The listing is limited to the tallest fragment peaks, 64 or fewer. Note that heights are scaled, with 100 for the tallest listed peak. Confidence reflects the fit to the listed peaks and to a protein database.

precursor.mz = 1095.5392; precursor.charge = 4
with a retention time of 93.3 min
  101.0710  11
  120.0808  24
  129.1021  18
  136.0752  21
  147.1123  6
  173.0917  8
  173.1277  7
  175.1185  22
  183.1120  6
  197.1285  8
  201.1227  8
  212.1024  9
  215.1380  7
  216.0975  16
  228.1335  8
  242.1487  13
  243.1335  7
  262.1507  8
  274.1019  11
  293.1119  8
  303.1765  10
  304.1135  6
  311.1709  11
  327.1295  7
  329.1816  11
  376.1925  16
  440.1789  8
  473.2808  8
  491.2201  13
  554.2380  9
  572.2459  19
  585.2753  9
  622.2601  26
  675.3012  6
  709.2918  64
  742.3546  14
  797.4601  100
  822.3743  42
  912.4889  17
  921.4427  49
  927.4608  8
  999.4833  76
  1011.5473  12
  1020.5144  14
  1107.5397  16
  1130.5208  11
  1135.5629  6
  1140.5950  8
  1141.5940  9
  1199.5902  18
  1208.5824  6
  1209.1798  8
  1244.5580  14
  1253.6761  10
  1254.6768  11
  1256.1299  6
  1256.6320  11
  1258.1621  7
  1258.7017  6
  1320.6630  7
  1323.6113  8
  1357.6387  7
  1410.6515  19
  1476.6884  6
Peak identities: y1 = 175.1185, y2 = 262.1507, y3 = 376.1925, y4 = 491.2201, y5 = 622.2601, y6 = 709.2918, y7 = 822.3743, y8 = 921.4427, y9 = 1020.5144, y10 = 1107.5397, y11 = 1208.5824, y12 = 1323.6113, y13 = 1410.6515, b3 = 274.1019, b21(2+) = 1199.5902, b22(2+) = 1256.1299, internal SDT = 304.1135, internal SLQ-H2O = 311.1709, internal SLQ = 329.1816, Imm-Q = 101.0710, Imm-F = 120.0808, b22(2+) isotope = 1256.6320
Possible peptides: {"ADSLQDEINFLKTLHETELAELQSQISDTSVVLSMDNSR via the M+2 peak": "65%", "ADSLQDEINFLKTLHETELAELQ(+0.98)SQISDTSVVLSMDNSR via the M+1 peak": "10%", "ADSLQDEIN(+0.98)FLKTLHETELAELQSQISDTSVVLSMDNSR via the M+1 peak": "10%", "other": "15%"}
Deamidation and a 13C precursor both add about 1 Da.
Protein match: Keratin, type II cytoskeletal 7 (Krt7, Q9DCV7) | Residues: 209-247 | Protein's organism: Mus musculus | Neutral mass: 4378.128 Da (M+2 peak)

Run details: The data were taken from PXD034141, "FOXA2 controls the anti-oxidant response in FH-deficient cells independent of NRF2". Source organism: Mus musculus. Sample conditions: strain: Fh1fl/fl cell line; material: cells; genotype: wild type (Fh1 floxed); time: 48 hours culture; extract: RIME immunoprecipitation, on-bead tryptic digest. Enzyme used for proteolysis: trypsin. MS2 spectra: HCD, acquired on Q Exactive HF.